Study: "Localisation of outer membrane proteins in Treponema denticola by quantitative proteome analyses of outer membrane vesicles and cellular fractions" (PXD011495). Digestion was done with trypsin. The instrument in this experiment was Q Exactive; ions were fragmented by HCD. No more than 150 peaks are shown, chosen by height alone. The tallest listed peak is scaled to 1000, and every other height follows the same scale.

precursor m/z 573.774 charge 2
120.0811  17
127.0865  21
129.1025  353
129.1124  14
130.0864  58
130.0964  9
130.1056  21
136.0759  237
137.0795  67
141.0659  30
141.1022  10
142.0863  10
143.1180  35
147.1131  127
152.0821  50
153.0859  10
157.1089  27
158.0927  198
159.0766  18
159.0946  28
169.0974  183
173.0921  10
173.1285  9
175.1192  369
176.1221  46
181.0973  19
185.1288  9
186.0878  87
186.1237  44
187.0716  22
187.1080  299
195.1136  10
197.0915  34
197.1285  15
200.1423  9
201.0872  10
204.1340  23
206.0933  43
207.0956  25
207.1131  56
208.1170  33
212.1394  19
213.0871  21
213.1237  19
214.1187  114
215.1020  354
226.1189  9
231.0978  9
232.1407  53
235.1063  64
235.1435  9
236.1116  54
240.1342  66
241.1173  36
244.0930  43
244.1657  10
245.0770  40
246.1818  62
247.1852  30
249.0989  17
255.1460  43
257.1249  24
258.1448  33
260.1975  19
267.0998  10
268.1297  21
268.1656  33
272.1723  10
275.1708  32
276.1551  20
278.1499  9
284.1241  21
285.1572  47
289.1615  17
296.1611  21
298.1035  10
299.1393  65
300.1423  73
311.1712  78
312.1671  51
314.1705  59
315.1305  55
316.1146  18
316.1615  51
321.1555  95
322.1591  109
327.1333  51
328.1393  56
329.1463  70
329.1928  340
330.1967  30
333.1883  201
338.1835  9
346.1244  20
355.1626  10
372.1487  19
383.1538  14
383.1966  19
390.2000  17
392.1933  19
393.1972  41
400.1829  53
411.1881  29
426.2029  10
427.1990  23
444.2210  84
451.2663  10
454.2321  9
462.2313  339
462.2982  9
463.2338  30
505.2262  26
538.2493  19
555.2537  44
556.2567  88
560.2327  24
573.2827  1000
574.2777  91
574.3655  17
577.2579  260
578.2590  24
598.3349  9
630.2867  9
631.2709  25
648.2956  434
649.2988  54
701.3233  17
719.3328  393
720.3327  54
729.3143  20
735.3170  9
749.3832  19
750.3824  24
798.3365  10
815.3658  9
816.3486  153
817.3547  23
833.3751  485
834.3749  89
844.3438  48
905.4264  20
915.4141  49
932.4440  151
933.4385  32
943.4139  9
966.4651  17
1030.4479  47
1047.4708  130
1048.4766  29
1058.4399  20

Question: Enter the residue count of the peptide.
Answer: The peptide has 11 residues.

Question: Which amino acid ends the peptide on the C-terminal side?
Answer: Arginine (R)

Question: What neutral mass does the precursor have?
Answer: That works out to 1145.533 Da: (m/z − 1.00728) × 2.

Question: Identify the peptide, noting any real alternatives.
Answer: VDVNAADETGR - confident

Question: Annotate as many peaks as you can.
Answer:
129.1124,imm(R)
141.0659,int(TG-H2O)
157.1089,y1-H2O
158.0927,y1-NH3
159.0766,int(TG)
159.0946,y1-NH3 13C
175.1192,y1
176.1221,y1 13C
186.0878,int(NA)
186.1237,int(VN-CO)
187.0716,int(AD)
187.1080,a2
197.0915,b2-H2O
213.0871,int(ET-H2O)
214.1187,int(VN)
215.1020,b2
231.0978,int(ET)
232.1407,y2
245.0770,int(DE)
257.1249,int(NAA)
285.1572,int(VNA)
296.1611,b3-H2O
298.1035,int(ADE-H2O)
314.1705,b3
316.1146,int(ADE)
316.1615,y3-NH3
329.1463,int(DVN)
333.1883,y3
346.1244,int(DET)
372.1487,int(NAAD)
400.1829,int(DVNA)
411.1881,b4-NH3
444.2210,y4-H2O
462.2313,y4
463.2338,y4 13C
560.2327,y5-NH3
577.2579,y5
578.2590,y5 13C
630.2867,y6-H2O
631.2709,y6-NH3
648.2956,y6
649.2988,y6 13C
701.3233,y7-H2O
719.3328,y7
720.3327,y7 13C
815.3658,y8-H2O
816.3486,y8-NH3
817.3547,y8-NH3 13C
833.3751,y8
834.3749,y8 13C
915.4141,b9
932.4440,y9
1030.4479,y10-NH3
1047.4708,y10
1048.4766,y10 13C

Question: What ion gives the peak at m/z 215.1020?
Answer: The ion b2 accounts for m/z 215.1020: the first 2 residues (VD), charge 1+.

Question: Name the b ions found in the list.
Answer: b2, b3 and b9.

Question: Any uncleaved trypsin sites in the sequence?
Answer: Zero.

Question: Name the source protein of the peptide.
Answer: Ankyrin repeat protein (TDE_2693, Q73J83), residues 676 to 686.